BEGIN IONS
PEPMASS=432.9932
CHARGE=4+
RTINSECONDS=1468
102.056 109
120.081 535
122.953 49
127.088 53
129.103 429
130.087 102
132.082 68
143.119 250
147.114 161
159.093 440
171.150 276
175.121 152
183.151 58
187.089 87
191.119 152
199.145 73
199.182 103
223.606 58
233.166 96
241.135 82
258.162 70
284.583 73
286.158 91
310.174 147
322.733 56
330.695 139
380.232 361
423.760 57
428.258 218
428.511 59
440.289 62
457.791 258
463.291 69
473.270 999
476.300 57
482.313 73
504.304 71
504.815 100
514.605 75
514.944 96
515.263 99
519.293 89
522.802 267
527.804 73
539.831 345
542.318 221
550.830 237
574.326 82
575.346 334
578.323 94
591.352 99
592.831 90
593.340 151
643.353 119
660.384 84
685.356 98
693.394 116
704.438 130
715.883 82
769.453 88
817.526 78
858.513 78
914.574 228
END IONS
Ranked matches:
#1 GLKEEQVWVSLERR [99%]
Calculated mass: 1727.9319 Da
Precursor error: +6.8 ppm
Bonds covered: 7 of 13
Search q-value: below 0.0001
Source protein: Cytochrome-c3 hydrogenase, gamma subunit (DEACI_4026, A0A8S0VYM7)
Position in protein: 250-263
Precursor neutral mass: 1727.944 Da
Order taken from the database: G1-K3, E5-Q6, S10-R13
Assignments: [(473.270, "y7^2"), (159.093, "immonium W"), (380.232, "y6^2"), (522.802, "y8^2"), (143.119, "a2"), (428.258, "b4"), (175.121, "y1"), (330.695, "y5^2"), (643.353, "y5-NH3"), (102.056, "immonium E"), (685.356, "b6"), (578.323, "y9-NH3^2"), (660.384, "y5"), (715.883, "y11^2")]
Probably co-isolated: VVWPLIQTSKK/3 at m/z 433.60, with y1 147.114, b2 199.145, y4 463.291, y5 591.352, y6 704.438, y7 817.526, y8 914.574

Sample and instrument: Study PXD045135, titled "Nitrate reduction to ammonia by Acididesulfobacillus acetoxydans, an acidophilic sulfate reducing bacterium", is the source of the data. The sample comes from Acididesulfobacillus acetoxydans. Sample conditions: strain: DSM 29876; material: cells; medium: anoxic basal medium with glycerol and yeast extract; time: mid-exponential phase; treatment: nitrate as electron acceptor (20 mM nitrate). Enzyme: trypsin. Which instrument and fragmentation? Orbitrap Exploris 480 and HCD.